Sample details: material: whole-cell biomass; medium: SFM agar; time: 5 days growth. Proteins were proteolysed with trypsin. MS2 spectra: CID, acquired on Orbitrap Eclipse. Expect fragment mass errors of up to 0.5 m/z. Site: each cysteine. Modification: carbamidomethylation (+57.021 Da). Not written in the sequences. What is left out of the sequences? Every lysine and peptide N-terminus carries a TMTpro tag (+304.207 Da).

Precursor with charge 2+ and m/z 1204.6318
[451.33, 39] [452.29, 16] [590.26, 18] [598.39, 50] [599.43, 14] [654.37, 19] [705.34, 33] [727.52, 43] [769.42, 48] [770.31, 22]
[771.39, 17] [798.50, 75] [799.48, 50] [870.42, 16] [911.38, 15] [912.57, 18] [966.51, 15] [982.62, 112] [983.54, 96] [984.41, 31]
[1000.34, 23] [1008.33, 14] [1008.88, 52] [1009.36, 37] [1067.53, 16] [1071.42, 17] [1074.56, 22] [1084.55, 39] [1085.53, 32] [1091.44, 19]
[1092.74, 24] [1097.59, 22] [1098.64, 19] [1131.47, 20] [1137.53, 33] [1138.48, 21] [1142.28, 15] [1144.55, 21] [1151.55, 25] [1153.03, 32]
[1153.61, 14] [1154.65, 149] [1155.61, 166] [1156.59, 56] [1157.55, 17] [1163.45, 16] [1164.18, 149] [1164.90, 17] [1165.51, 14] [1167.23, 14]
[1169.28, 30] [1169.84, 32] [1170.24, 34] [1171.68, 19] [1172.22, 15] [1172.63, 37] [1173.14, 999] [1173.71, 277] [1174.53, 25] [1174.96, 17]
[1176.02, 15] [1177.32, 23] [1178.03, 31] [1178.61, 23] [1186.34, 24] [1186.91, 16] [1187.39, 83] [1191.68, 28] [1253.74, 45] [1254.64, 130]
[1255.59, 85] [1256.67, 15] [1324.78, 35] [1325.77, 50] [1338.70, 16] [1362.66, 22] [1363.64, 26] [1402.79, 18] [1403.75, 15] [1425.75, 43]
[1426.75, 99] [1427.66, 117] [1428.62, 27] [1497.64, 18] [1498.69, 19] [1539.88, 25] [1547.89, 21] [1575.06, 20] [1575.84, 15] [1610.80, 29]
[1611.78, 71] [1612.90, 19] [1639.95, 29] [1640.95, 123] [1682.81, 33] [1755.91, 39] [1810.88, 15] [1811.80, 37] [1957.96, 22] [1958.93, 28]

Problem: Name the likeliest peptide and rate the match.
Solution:
- M(ox)SDDTLTAVGDAIAEFK [99%]

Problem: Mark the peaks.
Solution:
y1 451.33
y2 598.39
y3 727.52
y4 798.50
y6 982.62
y7 1097.59
y8 1154.65
y9 1253.74
y10 1324.78
y11 1425.75
y13 1639.95
b4 769.42
b6 983.54
b7 1084.55
b8 1155.61
b9 1254.64
b11 1426.75
b13 1610.80
b15 1810.88
b16 1957.96
b8-H2O 1137.53
y2 M+1 599.43
b4 M+1 770.31
y4 M+1 799.48
b6 M+1 984.41
b7 M+1 1085.53
y7 M+1 1098.64
b8-H2O M+1 1138.48
b8 M+1 1156.59
b9 M+1 1255.59
b16 M+1 1958.93